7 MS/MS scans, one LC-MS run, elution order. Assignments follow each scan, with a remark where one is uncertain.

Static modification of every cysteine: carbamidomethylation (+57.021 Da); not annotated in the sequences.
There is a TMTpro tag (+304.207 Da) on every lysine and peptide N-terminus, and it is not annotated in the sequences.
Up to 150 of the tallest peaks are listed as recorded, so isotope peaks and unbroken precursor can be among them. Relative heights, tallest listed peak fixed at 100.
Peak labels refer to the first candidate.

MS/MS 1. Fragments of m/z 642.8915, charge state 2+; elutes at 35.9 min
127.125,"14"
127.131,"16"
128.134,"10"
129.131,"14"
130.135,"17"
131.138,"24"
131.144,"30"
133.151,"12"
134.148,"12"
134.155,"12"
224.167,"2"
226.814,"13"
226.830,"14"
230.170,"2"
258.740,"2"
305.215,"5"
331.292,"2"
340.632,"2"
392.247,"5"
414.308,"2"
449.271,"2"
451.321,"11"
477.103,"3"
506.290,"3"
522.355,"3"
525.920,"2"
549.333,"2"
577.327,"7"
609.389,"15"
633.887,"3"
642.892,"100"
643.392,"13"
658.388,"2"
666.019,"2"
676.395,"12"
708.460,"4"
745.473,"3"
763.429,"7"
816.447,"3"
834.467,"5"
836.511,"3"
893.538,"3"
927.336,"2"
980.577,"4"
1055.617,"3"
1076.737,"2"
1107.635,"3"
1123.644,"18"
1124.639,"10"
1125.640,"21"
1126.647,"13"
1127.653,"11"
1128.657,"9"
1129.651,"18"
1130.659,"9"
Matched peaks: tag reporter at 127.125 | tag reporter at 127.131 | tag reporter at 128.134 | tag reporter at 129.131 | tag reporter at 130.135 | tag reporter at 131.138 | tag reporter at 131.144 | tag reporter at 133.151 | tag reporter at 134.148 | tag reporter at 134.155 | intact tag at 305.215 | b1+ at 392.247 | b2+ at 449.271 | y1+ at 451.321 | b3+ at 506.290 | y2+ at 522.355 | a4+ at 549.333 | b4+ at 577.327 | y3+ at 609.389 | prec-H2O++ at 633.887 | prec++ at 642.892 | prec++ M+1 at 643.392 | b5-H2O+ at 658.388 | b5+ at 676.395 | y4+ at 708.460 | b6+ at 763.429 | b7+ at 834.467 | y6+ at 836.511 | y7+ at 893.538
Peptide call: SGGAVSAK, 99%
Organism: Bdellovibrio bacteriovorus

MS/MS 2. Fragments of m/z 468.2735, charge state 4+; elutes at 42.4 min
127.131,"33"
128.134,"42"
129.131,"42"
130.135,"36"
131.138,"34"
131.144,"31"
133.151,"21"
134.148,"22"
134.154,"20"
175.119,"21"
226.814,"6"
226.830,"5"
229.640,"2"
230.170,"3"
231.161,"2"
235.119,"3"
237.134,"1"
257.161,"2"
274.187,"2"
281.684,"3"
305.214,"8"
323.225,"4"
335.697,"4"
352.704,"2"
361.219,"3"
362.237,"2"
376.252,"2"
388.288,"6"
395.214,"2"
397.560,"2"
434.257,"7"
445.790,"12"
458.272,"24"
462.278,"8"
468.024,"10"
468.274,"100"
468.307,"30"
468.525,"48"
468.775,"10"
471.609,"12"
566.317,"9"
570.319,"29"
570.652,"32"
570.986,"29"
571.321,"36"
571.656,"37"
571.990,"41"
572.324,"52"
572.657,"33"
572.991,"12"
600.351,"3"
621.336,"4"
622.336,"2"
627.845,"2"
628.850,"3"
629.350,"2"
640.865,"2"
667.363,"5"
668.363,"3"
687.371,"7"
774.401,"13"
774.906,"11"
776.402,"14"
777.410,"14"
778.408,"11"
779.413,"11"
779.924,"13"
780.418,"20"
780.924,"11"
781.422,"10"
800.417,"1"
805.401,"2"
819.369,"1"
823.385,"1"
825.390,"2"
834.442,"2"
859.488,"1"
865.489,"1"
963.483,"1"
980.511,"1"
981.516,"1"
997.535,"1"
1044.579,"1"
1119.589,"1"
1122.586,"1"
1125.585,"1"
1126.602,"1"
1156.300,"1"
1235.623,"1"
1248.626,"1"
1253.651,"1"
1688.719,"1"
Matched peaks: tag reporter at 127.131 | tag reporter at 128.134 | tag reporter at 129.131 | tag reporter at 130.135 | tag reporter at 131.138 | tag reporter at 131.144 | tag reporter at 133.151 | tag reporter at 134.148 | tag reporter at 134.154 | y1+ at 175.119 | y4++ at 229.640 | b1++ at 231.161 | y2-NH3+ at 257.161 | y2+ at 274.187 | intact tag at 305.214 | b3++ at 352.704 | y3+ at 361.219 | y5++ at 445.790 | y4+ at 458.272 | prec++++ at 468.274 | prec++++ M+1 at 468.525 | prec++++ M+2 at 468.775 | b6+++ at 471.609 | y8++ at 640.865 | b3-NH3+ at 687.371 | b4-NH3+ at 834.442 | b5-NH3+ at 963.483 | b5+ at 980.511 | b5+ M+1 at 981.516
Peptide call: RENFEKPSVR, 99%
Organism: Bdellovibrio bacteriovorus

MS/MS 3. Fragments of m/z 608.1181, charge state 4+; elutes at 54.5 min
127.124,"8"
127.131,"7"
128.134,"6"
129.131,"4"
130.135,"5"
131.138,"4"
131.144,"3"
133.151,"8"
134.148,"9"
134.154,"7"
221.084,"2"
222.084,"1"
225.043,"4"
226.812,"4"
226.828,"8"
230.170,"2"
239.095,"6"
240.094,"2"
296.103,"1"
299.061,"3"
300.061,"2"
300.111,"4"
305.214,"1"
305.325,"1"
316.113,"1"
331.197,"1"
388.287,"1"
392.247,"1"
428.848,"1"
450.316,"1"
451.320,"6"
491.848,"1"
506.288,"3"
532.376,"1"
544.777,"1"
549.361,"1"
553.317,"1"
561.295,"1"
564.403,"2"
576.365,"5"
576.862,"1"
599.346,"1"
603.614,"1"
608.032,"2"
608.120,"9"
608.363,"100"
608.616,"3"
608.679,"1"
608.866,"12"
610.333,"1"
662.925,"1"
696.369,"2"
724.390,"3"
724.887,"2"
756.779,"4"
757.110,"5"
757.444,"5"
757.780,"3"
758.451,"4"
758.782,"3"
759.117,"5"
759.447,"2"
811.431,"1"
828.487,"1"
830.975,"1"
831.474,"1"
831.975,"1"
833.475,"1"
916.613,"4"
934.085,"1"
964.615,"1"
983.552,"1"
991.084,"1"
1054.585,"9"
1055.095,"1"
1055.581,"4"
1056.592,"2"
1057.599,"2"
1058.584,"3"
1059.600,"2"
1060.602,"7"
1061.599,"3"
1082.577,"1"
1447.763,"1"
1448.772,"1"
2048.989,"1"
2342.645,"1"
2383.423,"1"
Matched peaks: tag reporter at 127.124 | tag reporter at 127.131 | tag reporter at 128.134 | tag reporter at 129.131 | tag reporter at 130.135 | tag reporter at 131.138 | tag reporter at 131.144 | tag reporter at 133.151 | tag reporter at 134.148 | tag reporter at 134.154 | intact tag at 305.214 | b3++ at 331.197 | y1+ at 451.320 | y3++ at 491.848 | y4++ at 549.361 | b7++ at 553.317 | prec-H2O++++ at 603.614 | prec++++ at 608.120 | b9++ at 610.333 | y7++ at 662.925 | b11++ at 724.390 | b11++ M+1 at 724.887 | y10++ at 828.487 | b11+ at 1447.763 | b11+ M+1 at 1448.772
Peptide call: RAELTTEGGLDVKK, 99%
Organism: Bdellovibrio bacteriovorus

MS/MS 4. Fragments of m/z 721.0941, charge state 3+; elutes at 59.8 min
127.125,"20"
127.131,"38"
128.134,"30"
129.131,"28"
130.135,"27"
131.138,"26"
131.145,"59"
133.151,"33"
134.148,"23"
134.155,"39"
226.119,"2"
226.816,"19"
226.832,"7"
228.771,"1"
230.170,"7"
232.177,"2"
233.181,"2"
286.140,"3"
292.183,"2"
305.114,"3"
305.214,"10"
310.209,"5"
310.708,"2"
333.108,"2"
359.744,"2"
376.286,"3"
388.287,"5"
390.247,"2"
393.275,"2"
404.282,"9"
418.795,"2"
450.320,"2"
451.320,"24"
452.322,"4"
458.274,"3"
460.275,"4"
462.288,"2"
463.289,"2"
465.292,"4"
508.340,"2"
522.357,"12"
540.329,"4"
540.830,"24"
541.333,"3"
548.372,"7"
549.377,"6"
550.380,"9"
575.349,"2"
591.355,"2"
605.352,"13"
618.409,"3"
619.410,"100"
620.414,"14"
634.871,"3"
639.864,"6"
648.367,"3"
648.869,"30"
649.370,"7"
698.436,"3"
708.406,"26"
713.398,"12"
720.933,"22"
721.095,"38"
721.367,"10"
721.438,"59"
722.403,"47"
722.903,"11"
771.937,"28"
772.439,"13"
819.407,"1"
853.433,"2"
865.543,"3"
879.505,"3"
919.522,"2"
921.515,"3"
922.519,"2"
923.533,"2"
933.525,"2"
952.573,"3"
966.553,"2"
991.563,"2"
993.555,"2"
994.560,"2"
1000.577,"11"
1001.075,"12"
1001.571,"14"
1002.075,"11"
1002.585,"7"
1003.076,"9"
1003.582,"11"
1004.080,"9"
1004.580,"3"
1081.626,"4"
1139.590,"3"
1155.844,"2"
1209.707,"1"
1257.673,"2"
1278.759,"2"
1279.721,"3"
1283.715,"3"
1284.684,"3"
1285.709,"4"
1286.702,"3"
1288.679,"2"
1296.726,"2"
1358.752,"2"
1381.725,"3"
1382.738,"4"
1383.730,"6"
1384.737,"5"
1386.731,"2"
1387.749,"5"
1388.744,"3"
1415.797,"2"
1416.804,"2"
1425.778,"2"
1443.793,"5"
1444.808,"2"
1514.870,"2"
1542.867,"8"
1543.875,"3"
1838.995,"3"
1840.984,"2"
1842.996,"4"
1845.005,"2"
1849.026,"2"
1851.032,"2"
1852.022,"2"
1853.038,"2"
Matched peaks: tag reporter at 127.125 | tag reporter at 127.131 | tag reporter at 128.134 | tag reporter at 129.131 | tag reporter at 130.135 | tag reporter at 131.138 | tag reporter at 131.145 | tag reporter at 133.151 | tag reporter at 134.148 | tag reporter at 134.155 | intact tag at 305.214 | y3++ at 310.209 | y3++ M+1 at 310.708 | y4++ at 359.744 | a1+ at 376.286 | b1+ at 404.282 | b2++ at 418.795 | y1+ at 451.320 | y1+ M+1 at 452.322 | y2+ at 522.357 | b4++ at 540.830 | b4++ M+1 at 541.333 | b5++ at 605.352 | y3+ at 619.410 | y3+ M+1 at 620.414 | b6-H2O++ at 639.864 | b6++ at 648.869 | b6++ M+1 at 649.370 | b7-H2O++ at 713.398 | prec+++ at 721.095 | b8++ at 771.937 | b8++ M+1 at 772.439 | y5+ at 865.543 | y10++ at 879.505 | y6+ at 952.573 | y7+ at 1081.626 | b5+ at 1209.707 | b6-NH3+ at 1279.721 | b6+ at 1296.726 | a7+ at 1415.797 | a7+ M+1 at 1416.804 | b7-H2O+ at 1425.778 | b7+ at 1443.793 | b7+ M+1 at 1444.808 | a8+ at 1514.870 | b8+ at 1542.867 | b8+ M+1 at 1543.875
Peptide call: VKEDESFVPAK, 99%
Organism: Bdellovibrio bacteriovorus

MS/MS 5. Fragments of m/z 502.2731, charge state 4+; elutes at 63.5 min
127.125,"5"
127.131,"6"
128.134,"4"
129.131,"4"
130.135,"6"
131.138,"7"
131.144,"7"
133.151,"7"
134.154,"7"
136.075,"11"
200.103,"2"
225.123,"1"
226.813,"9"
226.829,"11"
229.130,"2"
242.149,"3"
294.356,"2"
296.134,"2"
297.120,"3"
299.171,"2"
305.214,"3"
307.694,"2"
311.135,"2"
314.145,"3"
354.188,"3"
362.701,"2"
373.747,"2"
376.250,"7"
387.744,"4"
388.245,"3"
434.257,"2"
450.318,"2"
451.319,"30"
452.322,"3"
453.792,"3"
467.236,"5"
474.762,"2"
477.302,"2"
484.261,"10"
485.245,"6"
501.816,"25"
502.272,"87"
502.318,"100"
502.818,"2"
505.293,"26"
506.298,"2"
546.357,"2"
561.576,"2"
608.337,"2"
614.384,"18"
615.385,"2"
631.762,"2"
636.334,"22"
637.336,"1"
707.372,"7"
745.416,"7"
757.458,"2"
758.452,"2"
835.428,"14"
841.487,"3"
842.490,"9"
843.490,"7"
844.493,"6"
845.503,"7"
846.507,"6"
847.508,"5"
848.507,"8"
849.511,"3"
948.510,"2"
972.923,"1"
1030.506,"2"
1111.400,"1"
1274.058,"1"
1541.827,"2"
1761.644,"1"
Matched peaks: tag reporter at 127.125 | tag reporter at 127.131 | tag reporter at 128.134 | tag reporter at 129.131 | tag reporter at 130.135 | tag reporter at 131.138 | tag reporter at 131.144 | tag reporter at 133.151 | tag reporter at 134.154 | imm Y at 136.075 | int(AQ) at 200.103 | int(QI) at 242.149 | int(IQG) at 299.171 | intact tag at 305.214 | y2++ at 307.694 | int(QGQ) at 314.145 | b1+ at 376.250 | y1+ at 451.319 | y1+ M+1 at 452.322 | a2+ at 477.302 | prec++++ at 502.272 | b2+ at 505.293 | b2+ M+1 at 506.298 | a3+ at 608.337 | y2+ at 614.384 | y2+ M+1 at 615.385 | b3+ at 636.334 | b3+ M+1 at 637.336 | b4+ at 707.372 | y3+ at 745.416 | b5+ at 835.428 | b6+ at 948.510
Peptide call: AEMAQIQGQMYK, 50%; AEMAQLQGQMYK, 50%

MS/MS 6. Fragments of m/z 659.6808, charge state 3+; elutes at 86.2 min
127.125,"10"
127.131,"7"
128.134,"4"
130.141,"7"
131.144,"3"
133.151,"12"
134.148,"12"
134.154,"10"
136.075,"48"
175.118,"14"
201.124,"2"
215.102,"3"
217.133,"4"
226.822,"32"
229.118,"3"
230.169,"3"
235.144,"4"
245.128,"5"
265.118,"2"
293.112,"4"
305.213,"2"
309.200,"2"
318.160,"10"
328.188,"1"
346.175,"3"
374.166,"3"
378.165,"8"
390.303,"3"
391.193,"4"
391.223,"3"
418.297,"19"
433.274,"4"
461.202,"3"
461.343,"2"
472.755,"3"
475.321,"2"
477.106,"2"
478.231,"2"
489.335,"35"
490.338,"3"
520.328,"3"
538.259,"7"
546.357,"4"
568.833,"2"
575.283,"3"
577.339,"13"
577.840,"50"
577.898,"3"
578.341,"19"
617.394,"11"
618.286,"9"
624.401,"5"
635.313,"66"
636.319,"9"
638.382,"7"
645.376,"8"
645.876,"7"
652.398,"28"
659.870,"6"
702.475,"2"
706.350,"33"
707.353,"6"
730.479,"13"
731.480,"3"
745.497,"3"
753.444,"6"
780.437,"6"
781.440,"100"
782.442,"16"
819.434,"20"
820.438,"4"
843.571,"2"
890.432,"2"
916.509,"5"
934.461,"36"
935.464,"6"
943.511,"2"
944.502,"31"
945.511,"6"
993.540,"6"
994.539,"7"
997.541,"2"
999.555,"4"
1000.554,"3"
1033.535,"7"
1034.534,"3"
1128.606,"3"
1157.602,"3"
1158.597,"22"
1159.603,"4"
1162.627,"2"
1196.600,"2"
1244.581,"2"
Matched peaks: tag reporter at 127.125 | tag reporter at 127.131 | tag reporter at 128.134 | tag reporter at 130.141 | tag reporter at 131.144 | tag reporter at 133.151 | tag reporter at 134.148 | tag reporter at 134.154 | imm Y at 136.075 | y1+ at 175.118 | int(DL-CO) at 201.124 | int(VD) at 215.102 | int(PF-CO) at 217.133 | int(DL) at 229.118 | int(PF) at 245.128 | int(YE-CO) at 265.118 | int(YE) at 293.112 | intact tag at 305.213 | y5++ at 318.160 | int(VDL) at 328.188 | int(PFT) at 346.175 | y3-NH3+ at 374.166 | int(YVD) at 378.165 | a1+ at 390.303 | y3+ at 391.193 | b1+ at 418.297 | int(PFTD) at 461.202 | a2+ at 461.343 | b2+ at 489.335 | b2+ M+1 at 490.338 | y4+ at 538.259 | y5-NH3+ at 618.286 | a3+ at 624.401 | y5+ at 635.313 | y5+ M+1 at 636.319 | b3+ at 652.398 | y6+ at 706.350 | y6+ M+1 at 707.353 | a4+ at 753.444 | b4+ at 781.440 | b4+ M+1 at 782.442 | y7+ at 819.434 | y7+ M+1 at 820.438 | a5+ at 916.509 | y8+ at 934.461 | y8+ M+1 at 935.464 | b5+ at 944.502 | b5+ M+1 at 945.511 | y9+ at 1033.535 | y9+ M+1 at 1034.534 | b7+ at 1158.597 | b7+ M+1 at 1159.603 | y10+ at 1196.600
Peptide call: LAYEYVDLAPFTDR, 99%
Organism: Bdellovibrio bacteriovorus

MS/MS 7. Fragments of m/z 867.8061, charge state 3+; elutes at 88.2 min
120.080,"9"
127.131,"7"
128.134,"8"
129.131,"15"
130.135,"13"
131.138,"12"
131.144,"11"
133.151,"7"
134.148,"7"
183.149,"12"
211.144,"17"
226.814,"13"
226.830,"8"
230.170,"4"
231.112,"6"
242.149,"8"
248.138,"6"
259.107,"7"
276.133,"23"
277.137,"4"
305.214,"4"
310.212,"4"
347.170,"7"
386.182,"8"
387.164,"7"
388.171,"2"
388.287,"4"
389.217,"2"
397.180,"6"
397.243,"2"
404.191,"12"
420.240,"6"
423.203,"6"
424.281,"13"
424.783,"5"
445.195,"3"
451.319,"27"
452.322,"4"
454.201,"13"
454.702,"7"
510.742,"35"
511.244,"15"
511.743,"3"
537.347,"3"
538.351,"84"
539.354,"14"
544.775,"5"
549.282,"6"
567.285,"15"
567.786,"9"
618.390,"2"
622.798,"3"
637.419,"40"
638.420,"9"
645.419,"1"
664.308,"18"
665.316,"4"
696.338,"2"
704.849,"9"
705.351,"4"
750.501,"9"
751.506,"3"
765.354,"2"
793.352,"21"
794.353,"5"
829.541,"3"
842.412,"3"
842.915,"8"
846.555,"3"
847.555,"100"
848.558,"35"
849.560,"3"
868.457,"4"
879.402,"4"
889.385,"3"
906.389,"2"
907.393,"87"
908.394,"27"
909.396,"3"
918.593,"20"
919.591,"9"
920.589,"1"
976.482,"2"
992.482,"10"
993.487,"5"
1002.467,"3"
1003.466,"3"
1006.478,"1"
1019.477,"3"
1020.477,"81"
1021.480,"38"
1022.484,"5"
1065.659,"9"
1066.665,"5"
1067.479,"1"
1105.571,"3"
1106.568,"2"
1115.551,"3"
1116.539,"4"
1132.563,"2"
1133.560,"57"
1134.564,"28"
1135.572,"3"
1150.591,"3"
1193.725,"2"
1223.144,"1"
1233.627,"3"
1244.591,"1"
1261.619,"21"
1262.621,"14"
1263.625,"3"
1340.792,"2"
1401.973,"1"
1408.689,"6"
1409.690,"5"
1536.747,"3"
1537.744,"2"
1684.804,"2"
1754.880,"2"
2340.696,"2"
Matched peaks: imm F at 120.080 | tag reporter at 127.131 | tag reporter at 128.134 | tag reporter at 129.131 | tag reporter at 130.135 | tag reporter at 131.138 | tag reporter at 131.144 | tag reporter at 133.151 | tag reporter at 134.148 | int(PL-CO) at 183.149 | int(PL) at 211.144 | int(IQ) at 242.149 | int(QF-CO) at 248.138 | int(QF) at 276.133 | int(QF) M+1 at 277.137 | intact tag at 305.214 | int(PLV) at 310.212 | int(QFA) at 347.170 | int(IQF) at 389.217 | int(PLVS) at 397.243 | int(QFQ) at 404.191 | b1+ at 420.240 | int(FQF) at 423.203 | y5++ at 424.281 | y5++ M+1 at 424.783 | y1+ at 451.319 | y1+ M+1 at 452.322 | y2+ at 538.351 | y2+ M+1 at 539.354 | b2+ at 549.282 | y3+ at 637.419 | y3+ M+1 at 638.420 | b3+ at 664.308 | b3+ M+1 at 665.316 | y4+ at 750.501 | y4+ M+1 at 751.506 | a4+ at 765.354 | b4+ at 793.352 | b4+ M+1 at 794.353 | y5-H2O+ at 829.541 | y5+ at 847.555 | y5+ M+1 at 848.558 | y5+ M+2 at 849.560 | a5+ at 879.402 | b5-H2O+ at 889.385 | b5+ at 907.393 | b5+ M+1 at 908.394 | b5+ M+2 at 909.396 | y6+ at 918.593 | y6+ M+1 at 919.591 | y6+ M+2 at 920.589 | a6+ at 992.482 | a6+ M+1 at 993.487 | b6-H2O+ at 1002.467 | b6-H2O+ M+1 at 1003.466 | b6+ at 1020.477 | b6+ M+1 at 1021.480 | b6+ M+2 at 1022.484 | y7+ at 1065.659 | y7+ M+1 at 1066.665 | a7+ at 1105.571 | a7+ M+1 at 1106.568 | b7-H2O+ at 1115.551 | b7-NH3+ at 1116.539 | b7+ at 1133.560 | b7+ M+1 at 1134.564 | b7+ M+2 at 1135.572 | y8+ at 1193.725 | a8+ at 1233.627 | b8-NH3+ at 1244.591 | b8+ at 1261.619 | b8+ M+1 at 1262.621 | b8+ M+2 at 1263.625 | y9+ at 1340.792 | b9+ at 1408.689 | b9+ M+1 at 1409.690 | b10+ at 1536.747 | b10+ M+1 at 1537.744
Peptide call: DEDENLIQFQFAPLVSK, 99%
Organism: Bdellovibrio bacteriovorus

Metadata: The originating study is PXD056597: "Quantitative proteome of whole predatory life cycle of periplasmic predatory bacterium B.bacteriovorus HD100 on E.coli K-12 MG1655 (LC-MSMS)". In terms of species, the sample is from Bdellovibrio bacteriovorus HD100. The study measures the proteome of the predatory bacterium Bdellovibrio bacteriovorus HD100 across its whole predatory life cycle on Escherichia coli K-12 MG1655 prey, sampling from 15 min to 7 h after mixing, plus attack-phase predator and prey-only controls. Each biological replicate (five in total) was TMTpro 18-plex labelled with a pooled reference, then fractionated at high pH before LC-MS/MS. The sample: strain: HD100 and K-12 MG1655; material: cell pellet; genotype: wild type; medium: Ca/HEPES buffer. The digesting enzyme was trypsin. Instrument | Orbitrap Fusion Lumos.